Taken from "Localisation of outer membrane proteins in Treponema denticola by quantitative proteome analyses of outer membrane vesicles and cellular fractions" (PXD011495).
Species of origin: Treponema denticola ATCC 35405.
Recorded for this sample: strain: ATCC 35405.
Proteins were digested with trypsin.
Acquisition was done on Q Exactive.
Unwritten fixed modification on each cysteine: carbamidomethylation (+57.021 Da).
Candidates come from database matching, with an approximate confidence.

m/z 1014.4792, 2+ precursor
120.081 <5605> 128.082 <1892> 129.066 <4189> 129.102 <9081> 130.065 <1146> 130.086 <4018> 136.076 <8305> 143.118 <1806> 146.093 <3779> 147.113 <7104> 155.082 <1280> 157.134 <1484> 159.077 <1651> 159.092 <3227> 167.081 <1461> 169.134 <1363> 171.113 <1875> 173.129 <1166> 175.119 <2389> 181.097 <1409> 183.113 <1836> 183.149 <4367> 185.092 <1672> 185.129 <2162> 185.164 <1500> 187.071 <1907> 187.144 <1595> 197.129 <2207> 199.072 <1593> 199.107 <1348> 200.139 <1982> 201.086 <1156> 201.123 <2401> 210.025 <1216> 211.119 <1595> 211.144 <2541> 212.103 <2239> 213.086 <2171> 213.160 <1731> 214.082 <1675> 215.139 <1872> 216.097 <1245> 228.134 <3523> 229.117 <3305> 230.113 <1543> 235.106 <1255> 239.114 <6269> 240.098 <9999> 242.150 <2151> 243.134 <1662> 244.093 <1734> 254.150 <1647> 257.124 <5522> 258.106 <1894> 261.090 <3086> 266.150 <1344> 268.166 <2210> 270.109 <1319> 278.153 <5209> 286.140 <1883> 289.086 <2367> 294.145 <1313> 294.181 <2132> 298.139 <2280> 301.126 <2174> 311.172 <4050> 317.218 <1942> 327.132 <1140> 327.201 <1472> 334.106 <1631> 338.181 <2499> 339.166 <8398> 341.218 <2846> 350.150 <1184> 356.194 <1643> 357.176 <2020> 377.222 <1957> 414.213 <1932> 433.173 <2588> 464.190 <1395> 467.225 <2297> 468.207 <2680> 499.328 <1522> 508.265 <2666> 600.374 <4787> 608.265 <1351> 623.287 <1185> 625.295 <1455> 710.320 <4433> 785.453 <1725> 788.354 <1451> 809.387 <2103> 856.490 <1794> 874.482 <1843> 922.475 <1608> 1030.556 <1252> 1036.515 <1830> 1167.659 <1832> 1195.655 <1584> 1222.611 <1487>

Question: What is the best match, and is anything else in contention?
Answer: QQVESAYWNLVSDMVMK
Confidence: 99%

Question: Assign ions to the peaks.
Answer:
- 240.098: b2-NH3
- 129.102: y1-H2O
- 339.166: b3-NH3
- 136.076: immonium Y
- 147.113: y1
- 239.114: b2-H2O
- 257.124: b2
- 278.153: y2
- 710.320: y6
- 130.086: y1-NH3
- 159.092: immonium W
- 468.207: b4-NH3
- 508.265: y4
- 433.173: internal VSDM
- 338.181: b3-H2O
- 467.225: b4-H2O
- 809.387: y7
- 357.176: internal QVE
- 377.222: y3
- 414.213: internal WNL
- 1036.515: y9
- 356.194: b3
- 334.106: internal SDM
- 922.475: y8
- 327.201: internal NLV
- 625.295: b6-H2O
- 788.354: b7-H2O
- 464.190: internal YWN
- 623.287: y5